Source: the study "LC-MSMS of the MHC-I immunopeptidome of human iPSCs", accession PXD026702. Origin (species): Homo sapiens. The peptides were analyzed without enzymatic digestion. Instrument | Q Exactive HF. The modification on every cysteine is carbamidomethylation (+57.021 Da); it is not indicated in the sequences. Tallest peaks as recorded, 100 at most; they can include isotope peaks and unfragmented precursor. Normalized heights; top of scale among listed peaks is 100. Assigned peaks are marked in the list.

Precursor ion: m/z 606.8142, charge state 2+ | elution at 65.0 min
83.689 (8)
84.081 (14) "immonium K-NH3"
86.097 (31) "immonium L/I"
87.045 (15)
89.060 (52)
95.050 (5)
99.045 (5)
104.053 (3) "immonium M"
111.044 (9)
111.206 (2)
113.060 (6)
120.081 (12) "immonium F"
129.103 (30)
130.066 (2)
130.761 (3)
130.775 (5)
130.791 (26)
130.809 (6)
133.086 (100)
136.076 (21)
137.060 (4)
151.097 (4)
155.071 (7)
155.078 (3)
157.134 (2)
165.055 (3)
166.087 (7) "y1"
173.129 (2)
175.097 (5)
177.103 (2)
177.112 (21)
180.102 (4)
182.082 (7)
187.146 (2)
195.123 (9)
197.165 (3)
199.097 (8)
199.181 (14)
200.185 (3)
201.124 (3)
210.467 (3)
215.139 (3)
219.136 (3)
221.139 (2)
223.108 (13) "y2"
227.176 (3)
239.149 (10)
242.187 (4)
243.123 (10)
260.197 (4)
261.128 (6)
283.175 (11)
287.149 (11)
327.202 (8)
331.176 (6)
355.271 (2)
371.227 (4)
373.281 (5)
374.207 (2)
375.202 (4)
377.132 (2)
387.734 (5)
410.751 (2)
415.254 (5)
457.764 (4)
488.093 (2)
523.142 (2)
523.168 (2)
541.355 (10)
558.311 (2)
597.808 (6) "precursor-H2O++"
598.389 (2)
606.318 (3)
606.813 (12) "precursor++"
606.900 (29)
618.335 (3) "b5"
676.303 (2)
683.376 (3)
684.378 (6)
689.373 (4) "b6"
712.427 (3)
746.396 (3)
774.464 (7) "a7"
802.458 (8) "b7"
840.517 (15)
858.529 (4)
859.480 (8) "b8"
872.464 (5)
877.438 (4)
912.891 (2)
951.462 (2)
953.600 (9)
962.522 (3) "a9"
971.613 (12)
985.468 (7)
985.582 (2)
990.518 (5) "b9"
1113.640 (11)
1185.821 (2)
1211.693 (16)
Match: RKFGEAIGMGF - 90%
Mods: none
Formula: C55H85N15O14S
Monoisotopic mass: 1211.6121 Da
Backbone bonds with an ion: 6 of 10
Species: Homo sapiens
Measured neutral mass: 1211.614 Da
Order not shown by the fragments: R1-E5
Likely also present: KLIEKLDIKL, charge 2, m/z 606.90; its peaks: 242.187 b2, 260.197 y2, 355.271 b3, 373.281 y3, 840.517 b7, 858.529 y7, 953.600 b8, 971.613 y8